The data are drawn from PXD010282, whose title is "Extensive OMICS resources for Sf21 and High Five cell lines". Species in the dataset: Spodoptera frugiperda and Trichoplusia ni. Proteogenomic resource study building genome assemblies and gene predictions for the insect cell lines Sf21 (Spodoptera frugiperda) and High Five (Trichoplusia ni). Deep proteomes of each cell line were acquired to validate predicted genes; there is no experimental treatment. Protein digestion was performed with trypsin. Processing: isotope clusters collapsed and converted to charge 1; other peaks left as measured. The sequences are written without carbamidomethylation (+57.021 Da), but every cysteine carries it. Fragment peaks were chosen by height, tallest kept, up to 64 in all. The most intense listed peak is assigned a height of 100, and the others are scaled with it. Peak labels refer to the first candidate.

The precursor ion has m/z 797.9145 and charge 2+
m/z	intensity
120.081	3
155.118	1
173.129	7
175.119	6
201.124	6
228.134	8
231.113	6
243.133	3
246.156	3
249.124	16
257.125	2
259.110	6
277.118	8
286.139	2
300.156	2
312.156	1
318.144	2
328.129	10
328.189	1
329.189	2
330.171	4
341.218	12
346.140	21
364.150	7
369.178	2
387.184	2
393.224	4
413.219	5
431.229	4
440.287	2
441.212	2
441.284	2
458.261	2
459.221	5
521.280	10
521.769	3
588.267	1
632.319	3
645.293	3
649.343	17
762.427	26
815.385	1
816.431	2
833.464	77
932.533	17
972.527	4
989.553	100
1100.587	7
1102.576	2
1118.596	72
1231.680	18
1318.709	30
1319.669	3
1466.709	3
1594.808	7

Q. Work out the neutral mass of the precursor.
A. Neutral mass = 2 × (m/z − 1.00728) = 1593.814 Da.

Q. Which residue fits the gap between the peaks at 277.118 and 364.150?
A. Gap: 87.032 | Match: serine (S) | Residue mass: 87.032

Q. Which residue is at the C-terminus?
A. Arginine (R)

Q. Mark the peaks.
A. y1 +R (175.119) | y2 +A (246.156) | y3 +F (393.224) | y4 +Q (521.280) | y5 +Q (649.343) | y6 +L (762.427) | y7 +A (833.464) | y8 +V (932.533) | y9 +G (989.553) | y10 +E (1118.596) | y11 +L (1231.680) | y12 +S (1318.709) | b2 +EF (277.118) | b3 +S (364.150) | y5-NH3 (632.319) | y7-NH3 (816.431) | y8-NH3²⁺ (458.261) | y9-NH3 (972.527) | y10-H2O (1100.587) | b2-H2O (259.110) | b3-H2O (346.140) | b4-H2O (459.221) | b5-H2O (588.267) | b6-H2O (645.293) | a2 (249.124) | internal SL-CO (173.129) | internal SL (201.124) | internal GVA (228.134) | internal LE (243.133) | internal QQ (257.125) | internal EGV (286.139) | internal LEG (300.156) | internal GVAL (341.218) | internal SLEG (387.184) | imm(F) (120.081)

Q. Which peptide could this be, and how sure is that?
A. EFSLEGVALQQFAR
Conf.: near certain

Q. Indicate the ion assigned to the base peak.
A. At m/z 989.553 the ion is y9, which denotes the last 9 residues (GVALQQFAR), charge 1+.